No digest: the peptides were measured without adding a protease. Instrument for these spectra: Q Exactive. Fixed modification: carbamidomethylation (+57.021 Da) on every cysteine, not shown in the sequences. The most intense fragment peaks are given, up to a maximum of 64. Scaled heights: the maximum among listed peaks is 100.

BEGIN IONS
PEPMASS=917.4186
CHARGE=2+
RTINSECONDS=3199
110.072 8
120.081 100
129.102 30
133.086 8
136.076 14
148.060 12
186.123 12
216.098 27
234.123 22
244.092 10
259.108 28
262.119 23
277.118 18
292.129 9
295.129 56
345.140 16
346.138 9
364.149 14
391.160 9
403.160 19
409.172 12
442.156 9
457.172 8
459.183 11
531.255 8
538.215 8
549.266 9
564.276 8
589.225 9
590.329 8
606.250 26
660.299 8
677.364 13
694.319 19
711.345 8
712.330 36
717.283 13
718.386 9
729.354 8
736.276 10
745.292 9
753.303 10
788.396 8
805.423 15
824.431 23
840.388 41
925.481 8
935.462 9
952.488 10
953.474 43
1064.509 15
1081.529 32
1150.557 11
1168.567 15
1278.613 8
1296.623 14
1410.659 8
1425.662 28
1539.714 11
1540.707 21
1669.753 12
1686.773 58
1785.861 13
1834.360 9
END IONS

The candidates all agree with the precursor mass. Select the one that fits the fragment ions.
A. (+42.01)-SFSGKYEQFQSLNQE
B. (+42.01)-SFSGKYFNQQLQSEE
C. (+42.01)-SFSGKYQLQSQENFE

It's C: (+42.01)-SFSGKYQLQSQENFE. Matched b and y ions: 6 for A, 6 for B and 17 for C.

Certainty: high, 99%
Fragment assignments: 120.081 imm F | 136.076 imm Y | 148.060 y1 | 186.123 internal-GK | 216.098 internal-QS | 234.123 internal-NF-CO | 244.092 internal-EN | 259.108 b2-H2O | 262.119 internal-NF | 277.118 b2 | 292.129 internal-YQ | 295.129 y2 | 345.140 internal-SQE | 346.138 b3-H2O | 364.149 b3 | 391.160 y3-H2O | 403.160 b4-H2O | 409.172 y3 | 459.183 internal-SQEN | 531.255 b5-H2O | 538.215 y4 | 549.266 b5 | 694.319 b6-H2O | 712.330 b6 | 736.276 y6-NH3 | 753.303 y6 | 840.388 b7 | 925.481 a8 | 935.462 b8-H2O | 953.474 b8 | 1064.509 b9-NH3 | 1081.529 b9 | 1150.557 b10-H2O | 1168.567 b10 | 1278.613 b11-H2O | 1296.623 b11 | 1425.662 b12 | 1539.714 b13 | 1669.753 b14-NH3 | 1686.773 b14